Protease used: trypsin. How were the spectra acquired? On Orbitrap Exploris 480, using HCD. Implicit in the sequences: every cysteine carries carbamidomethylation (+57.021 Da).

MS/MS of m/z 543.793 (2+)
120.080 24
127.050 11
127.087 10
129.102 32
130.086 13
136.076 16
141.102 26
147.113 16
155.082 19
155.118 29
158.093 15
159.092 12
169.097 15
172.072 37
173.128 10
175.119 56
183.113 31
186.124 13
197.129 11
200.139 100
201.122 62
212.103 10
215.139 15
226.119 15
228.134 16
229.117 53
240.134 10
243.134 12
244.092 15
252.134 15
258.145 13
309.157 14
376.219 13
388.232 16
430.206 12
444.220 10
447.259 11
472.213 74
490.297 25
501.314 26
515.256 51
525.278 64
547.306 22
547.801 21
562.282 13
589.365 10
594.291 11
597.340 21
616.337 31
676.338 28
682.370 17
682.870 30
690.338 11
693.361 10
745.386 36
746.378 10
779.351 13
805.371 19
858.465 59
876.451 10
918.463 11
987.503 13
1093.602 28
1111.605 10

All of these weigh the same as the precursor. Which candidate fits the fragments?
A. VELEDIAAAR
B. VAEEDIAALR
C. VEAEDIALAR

A
b and y ions that find a matching peak: 8 for A, 2 for B and 4 for C.

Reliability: high, 99%
Peak labels: 201.122 a2 | 858.465 y8 | 175.119 y1 | 229.117 b2 | 745.386 y7 | 616.337 y6 | 501.314 y5 | 388.232 y4 | 158.093 y1-17 | 987.503 y9